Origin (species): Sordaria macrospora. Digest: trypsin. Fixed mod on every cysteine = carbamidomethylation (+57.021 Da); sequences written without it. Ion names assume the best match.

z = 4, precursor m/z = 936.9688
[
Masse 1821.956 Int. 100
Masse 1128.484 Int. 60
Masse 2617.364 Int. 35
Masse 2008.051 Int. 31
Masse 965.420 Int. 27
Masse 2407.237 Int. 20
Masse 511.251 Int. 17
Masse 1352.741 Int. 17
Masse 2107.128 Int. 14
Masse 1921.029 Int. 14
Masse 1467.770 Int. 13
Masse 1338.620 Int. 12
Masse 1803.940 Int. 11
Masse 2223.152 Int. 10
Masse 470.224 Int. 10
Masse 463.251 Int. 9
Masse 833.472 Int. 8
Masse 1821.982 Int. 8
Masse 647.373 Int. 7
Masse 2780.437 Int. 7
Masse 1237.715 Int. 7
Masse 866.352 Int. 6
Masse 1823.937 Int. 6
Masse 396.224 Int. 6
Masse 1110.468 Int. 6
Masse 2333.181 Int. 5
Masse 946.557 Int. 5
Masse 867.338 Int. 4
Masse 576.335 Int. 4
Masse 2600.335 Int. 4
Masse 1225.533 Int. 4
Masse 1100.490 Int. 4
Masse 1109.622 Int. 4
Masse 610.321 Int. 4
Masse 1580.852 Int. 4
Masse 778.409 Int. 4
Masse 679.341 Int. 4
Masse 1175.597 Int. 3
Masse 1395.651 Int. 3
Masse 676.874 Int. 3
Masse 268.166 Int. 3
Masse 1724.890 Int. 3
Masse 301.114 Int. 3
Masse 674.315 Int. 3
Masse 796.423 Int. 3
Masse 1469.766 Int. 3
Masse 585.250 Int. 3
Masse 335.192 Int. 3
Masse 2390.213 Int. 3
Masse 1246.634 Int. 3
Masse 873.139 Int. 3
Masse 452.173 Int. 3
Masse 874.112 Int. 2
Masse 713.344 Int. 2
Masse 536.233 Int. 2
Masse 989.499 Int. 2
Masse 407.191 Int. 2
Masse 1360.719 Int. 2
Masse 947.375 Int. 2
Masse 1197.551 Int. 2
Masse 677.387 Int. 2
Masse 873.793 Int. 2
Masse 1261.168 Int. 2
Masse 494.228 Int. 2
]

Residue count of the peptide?
36 residues in total.

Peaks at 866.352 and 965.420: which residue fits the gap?
The two peaks differ by 99.068; this matches valine (V), residue mass 99.068.

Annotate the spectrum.
335.19 = y3 | 463.25 = y5 | 576.34 = y6 | 647.37 = y7 | 833.47 = y9 | 946.56 = y10 | 1109.62 = y11 | 1237.72 = y12 | 1352.74 = y13 | 676.87 = y13++ | 1467.77 = y14 | 1580.85 = y15 | 1821.96 = y18 | 1921.03 = y19 | 2008.05 = y20 | 2107.13 = y21 | 2407.24 = y24 | 2617.36 = y26 | 2780.44 = y27 | 407.19 = b3 | 536.23 = b4 | 866.35 = b8 | 965.42 = b9 | 1128.48 = b10 | 1225.53 = b11 | 1338.62 = b12 | 1395.65 = b13 | 1803.94 = y18-H2O | 2333.18 = y23-NH3 | 2390.21 = y24-NH3 | 2600.34 = y26-NH3 | 1110.47 = b10-H2O | 1100.49 = a10 | 268.17 = internal PLG | 301.11 = internal GQD | 396.22 = internal PLGQ | 470.22 = internal PGSLN[Deamidated] | 511.25 = internal PLGQD | 585.25 = internal PGSLN[Deamidated]D | 610.32 = internal PLGQDV

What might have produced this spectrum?
KDYEGTGDVYPLGQDVSVPGSLN[Deamidated]DKYLSVAIGASTK
P(correct): 99%

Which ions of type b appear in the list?
b3, b4, b8, b9, b10, b11, b12 and b13.

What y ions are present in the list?
y3, y5, y6, y7, y9, y10, y11, y12, y13, y14, y15, y18, y19, y20, y21, y24, y26 and y27.

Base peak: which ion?
The peak at m/z 1821.956 belongs to y18, i.e. the last 18 residues (PGSLNDKYLSVAIGASTK), charge 1+.